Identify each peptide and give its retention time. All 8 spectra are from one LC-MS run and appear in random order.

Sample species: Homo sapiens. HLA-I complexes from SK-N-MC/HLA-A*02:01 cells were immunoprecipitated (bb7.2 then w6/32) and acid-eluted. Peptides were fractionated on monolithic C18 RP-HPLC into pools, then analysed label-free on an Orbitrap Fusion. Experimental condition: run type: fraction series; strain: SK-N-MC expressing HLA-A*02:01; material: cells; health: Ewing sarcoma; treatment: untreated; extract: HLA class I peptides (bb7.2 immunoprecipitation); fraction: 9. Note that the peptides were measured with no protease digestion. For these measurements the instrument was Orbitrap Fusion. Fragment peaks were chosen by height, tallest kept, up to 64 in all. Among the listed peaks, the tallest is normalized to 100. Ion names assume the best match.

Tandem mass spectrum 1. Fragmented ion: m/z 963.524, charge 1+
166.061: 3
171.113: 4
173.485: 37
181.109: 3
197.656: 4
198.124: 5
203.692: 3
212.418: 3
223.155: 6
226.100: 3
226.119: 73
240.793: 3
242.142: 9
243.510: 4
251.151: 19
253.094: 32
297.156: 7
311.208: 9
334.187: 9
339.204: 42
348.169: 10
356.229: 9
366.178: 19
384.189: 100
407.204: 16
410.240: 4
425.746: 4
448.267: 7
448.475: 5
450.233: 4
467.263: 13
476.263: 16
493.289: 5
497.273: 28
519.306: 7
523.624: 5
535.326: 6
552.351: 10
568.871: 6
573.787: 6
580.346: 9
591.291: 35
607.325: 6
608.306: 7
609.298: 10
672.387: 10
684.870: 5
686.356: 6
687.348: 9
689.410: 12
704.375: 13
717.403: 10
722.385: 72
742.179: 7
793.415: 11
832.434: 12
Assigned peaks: 384.189 is y3 +HDL, 497.273 is y4 +I, 722.385 is y6 +PQ, 793.415 is y7 +A, 171.113 is b2 +GL, 339.204 is b4 +AP, 467.263 is b5 +Q, 580.346 is b6 +I, 717.403 is b7 +H, 832.434 is b8 +D, 366.178 is y3-H2O, 607.325 is y5-H2O, 608.306 is y5-NH3, 704.375 is y6-H2O, 450.233 is b5-NH3, 311.208 is a4, 552.351 is a6, 689.410 is a7, 198.124 is int(PQ-CO), 223.155 is int(IH-CO), 226.119 is int(PQ), 251.151 is int(IH), 253.094 is int(HD), 297.156 is int(APQ), 410.240 is int(LAPQ), 476.263 is int(PQIH), 591.291 is int(PQIHD)
Candidate sequences:
* GLAPQIHDL (high, 99%)
Eluted at 52.1 min

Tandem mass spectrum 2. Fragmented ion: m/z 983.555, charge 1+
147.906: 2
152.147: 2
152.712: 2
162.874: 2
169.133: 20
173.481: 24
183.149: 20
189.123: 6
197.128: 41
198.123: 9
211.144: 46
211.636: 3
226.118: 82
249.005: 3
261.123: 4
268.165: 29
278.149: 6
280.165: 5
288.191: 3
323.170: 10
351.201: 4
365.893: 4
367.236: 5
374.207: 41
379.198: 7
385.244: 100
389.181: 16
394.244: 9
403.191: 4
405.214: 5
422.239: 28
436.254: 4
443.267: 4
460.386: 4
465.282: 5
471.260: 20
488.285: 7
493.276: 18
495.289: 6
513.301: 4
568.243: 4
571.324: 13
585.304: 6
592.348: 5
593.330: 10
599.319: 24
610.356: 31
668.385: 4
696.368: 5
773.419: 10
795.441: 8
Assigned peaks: 189.123 is y2 +AV, 288.191 is y3 +V, 385.244 is y4 +P, 513.301 is y5 +Q, 610.356 is y6 +P, 773.419 is y7 +Y, 211.144 is b2 +PL, 374.207 is b3 +Y, 471.260 is b4 +P, 599.319 is b5 +Q, 696.368 is b6 +P, 795.441 is b7 +V, 367.236 is y4-H2O, 593.330 is y6-NH3, 183.149 is a2, 443.267 is a4, 571.324 is a5, 169.133 is int(PV-CO), 197.128 is int(PV), 198.123 is int(PQ-CO), 226.118 is int(PQ), 261.123 is int(YP), 268.165 is int(PVA), 323.170 is int(PQP), 389.181 is int(YPQ), 422.239 is int(PQPV), 493.276 is int(PQPVA)
Candidate sequences:
* PLYPQPVAV (high, 99%)
Eluted at 68.9 min

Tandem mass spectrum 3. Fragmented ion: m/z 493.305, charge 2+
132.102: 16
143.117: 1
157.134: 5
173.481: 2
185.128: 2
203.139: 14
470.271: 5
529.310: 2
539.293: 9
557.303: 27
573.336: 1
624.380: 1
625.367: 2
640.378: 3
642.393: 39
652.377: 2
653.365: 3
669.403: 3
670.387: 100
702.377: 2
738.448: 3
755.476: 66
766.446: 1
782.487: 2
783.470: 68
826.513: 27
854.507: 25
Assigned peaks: 132.102 is y1 +L, 203.139 is y2 +A, 470.271 is b4, 557.303 is b5 +S, 670.387 is b6 +L, 783.470 is b7 +L, 854.507 is b8 +A, 185.128 is y2-H2O, 539.293 is b5-H2O, 652.377 is b6-H2O, 653.365 is b6-NH3, 766.446 is b7-NH3, 529.310 is a5, 642.393 is a6, 755.476 is a7, 826.513 is a8
Candidate sequences:
* RLAESLLAL (high, 99%)
Eluted at 75.9 min

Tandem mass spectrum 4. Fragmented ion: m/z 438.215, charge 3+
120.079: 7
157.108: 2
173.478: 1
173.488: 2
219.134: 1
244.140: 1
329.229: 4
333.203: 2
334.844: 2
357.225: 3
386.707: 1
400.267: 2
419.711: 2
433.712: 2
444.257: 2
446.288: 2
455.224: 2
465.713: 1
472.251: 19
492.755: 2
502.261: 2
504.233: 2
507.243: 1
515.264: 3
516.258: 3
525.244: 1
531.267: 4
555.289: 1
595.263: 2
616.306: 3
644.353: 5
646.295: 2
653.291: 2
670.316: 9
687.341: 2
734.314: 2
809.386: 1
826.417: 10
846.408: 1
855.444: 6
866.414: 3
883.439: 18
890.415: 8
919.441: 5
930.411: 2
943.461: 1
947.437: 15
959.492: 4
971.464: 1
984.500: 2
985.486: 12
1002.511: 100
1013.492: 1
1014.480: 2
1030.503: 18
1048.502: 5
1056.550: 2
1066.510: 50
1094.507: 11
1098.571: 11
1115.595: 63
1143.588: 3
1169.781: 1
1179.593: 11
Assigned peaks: 219.134 is y2 +LS, 244.140 is b2 +RS, 357.225 is b3 +I, 472.251 is b4 +D, 734.314 is b6 +M[+15.9949]D, 890.415 is b7 +R, 947.437 is b8 +G, 1094.507 is b9 +F, 455.224 is b4-NH3, 555.289 is b5-CH4SO, 670.316 is b6-CH4SO, 826.417 is b7-CH4SO, 883.439 is b8-CH4SO, 930.411 is b8-NH3, 465.713 is b8-NH3++, 1030.503 is b9-CH4SO, 1143.588 is b10-CH4SO, 329.229 is a3, 444.257 is a4, 919.441 is a8, 1066.510 is a9, 120.079 is immonium F
Candidate sequences:
* RSIDM[+15.9949]DRGFLS (high, 99%)
Eluted at 38.1 min

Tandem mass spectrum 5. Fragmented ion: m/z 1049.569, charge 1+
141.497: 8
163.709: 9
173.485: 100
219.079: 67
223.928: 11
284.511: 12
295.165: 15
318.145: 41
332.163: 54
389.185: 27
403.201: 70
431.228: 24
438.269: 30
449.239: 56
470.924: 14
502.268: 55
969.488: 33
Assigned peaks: 295.165 is y2 +YI, 449.239 is y4 +PG, 219.079 is b2 +AM[+15.9949], 332.163 is b3 +I, 403.201 is b4 +A, 502.268 is b5 +V, 431.228 is y4-H2O, 438.269 is b5-CH4SO, 318.145 is int(PGY)
Candidate sequences:
* AM[+15.9949]IAVVPGYI (high, 99%)
Eluted at 80.9 min

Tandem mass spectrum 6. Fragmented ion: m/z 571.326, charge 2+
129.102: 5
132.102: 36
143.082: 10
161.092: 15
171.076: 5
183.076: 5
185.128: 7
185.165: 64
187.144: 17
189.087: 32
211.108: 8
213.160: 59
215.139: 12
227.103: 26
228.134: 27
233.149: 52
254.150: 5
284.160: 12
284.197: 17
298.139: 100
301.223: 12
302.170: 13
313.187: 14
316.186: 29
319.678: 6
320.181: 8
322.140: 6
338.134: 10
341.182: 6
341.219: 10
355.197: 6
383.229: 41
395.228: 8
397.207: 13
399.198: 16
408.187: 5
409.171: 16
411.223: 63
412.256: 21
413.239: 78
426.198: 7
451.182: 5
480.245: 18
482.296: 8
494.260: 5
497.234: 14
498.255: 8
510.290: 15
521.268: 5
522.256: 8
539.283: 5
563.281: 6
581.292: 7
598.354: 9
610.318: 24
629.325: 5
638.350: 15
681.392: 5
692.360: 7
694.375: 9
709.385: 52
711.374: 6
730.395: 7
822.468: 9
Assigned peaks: 132.102 is y1 +I, 233.149 is y2 +T, 320.181 is y3 +S, 730.395 is y7, 213.160 is b2 +VL, 284.197 is b3 +A, 412.256 is b4 +Q, 638.350 is b6 +PE, 709.385 is b7 +A, 822.468 is b8 +I, 215.139 is y2-H2O, 302.170 is y3-H2O, 395.228 is b4-NH3, 692.360 is b7-NH3, 185.165 is a2, 681.392 is a7, 298.139 is int(PEA), 313.187 is int(LAQ), 411.223 is int(PEAI), 426.198 is int(AQPE), 498.255 is int(PEAIS)
Candidate sequences:
* VLAQPEAISTI (high, 99%)
Eluted at 68.7 min

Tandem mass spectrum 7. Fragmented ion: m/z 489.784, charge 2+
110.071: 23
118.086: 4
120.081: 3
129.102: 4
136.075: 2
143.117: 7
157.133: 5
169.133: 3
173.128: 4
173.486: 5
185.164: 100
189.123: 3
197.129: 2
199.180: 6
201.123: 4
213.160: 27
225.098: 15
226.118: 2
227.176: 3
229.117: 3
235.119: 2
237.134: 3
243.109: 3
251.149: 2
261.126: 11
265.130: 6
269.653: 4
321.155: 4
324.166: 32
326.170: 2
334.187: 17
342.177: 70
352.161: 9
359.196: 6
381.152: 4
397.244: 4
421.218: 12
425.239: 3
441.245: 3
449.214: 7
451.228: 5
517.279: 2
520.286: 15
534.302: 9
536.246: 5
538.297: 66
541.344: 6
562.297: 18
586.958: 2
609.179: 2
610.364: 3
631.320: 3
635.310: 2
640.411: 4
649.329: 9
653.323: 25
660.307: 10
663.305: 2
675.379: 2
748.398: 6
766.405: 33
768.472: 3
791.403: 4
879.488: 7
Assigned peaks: 118.086 is y1 +V, 342.177 is y3 +HS, 441.245 is y4 +V, 538.297 is y5 +P, 269.653 is y5++, 653.323 is y6 +D, 766.405 is y7 +L, 879.488 is y8 +I, 213.160 is b2 +VI, 324.166 is y3-H2O, 520.286 is y5-H2O, 635.310 is y6-H2O, 748.398 is y7-H2O, 185.164 is a2, 169.133 is int(PV-CO), 197.129 is int(PV), 199.180 is int(IL-CO), 201.123 is int(LD-CO), 225.098 is int(HS), 227.176 is int(IL), 229.117 is int(LD), 237.134 is int(VH), 326.170 is int(LDP), 334.187 is int(PVH), 421.218 is int(PVHS), 425.239 is int(LDPV), 449.214 is int(DPVH), 110.071 is immonium H
Candidate sequences:
* VILDPVHSV (high, 99%)
Eluted at 54.2 min

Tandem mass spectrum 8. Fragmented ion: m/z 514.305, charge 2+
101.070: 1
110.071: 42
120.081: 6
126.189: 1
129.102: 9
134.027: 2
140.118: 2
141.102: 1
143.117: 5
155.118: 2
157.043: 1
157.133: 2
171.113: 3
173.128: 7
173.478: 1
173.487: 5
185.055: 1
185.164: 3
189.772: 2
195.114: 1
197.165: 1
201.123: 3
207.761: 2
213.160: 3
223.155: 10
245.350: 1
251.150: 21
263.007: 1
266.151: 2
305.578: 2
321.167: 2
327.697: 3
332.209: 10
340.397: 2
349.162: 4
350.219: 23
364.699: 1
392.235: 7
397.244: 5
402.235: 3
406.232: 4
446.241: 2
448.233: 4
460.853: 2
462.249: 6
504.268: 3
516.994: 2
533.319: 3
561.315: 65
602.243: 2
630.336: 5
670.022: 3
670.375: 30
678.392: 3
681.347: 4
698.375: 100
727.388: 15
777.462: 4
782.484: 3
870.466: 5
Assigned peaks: 678.392 is y6, 777.462 is y7 +V, 251.150 is b2 +HL, 350.219 is b3 +V, 561.315 is b5 +PN, 698.375 is b6 +H, 406.232 is b7++ +I, 332.209 is b3-H2O, 681.347 is b6-NH3, 223.155 is a2, 533.319 is a5, 670.375 is a6, 185.164 is int(LV-CO), 213.160 is int(LV), 349.162 is int(PNH), 448.233 is int(VPNH), 462.249 is int(PNHI), 110.071 is immonium H
Candidate sequences:
* HLVPNHIVV (high, 99%)
Eluted at 47.1 min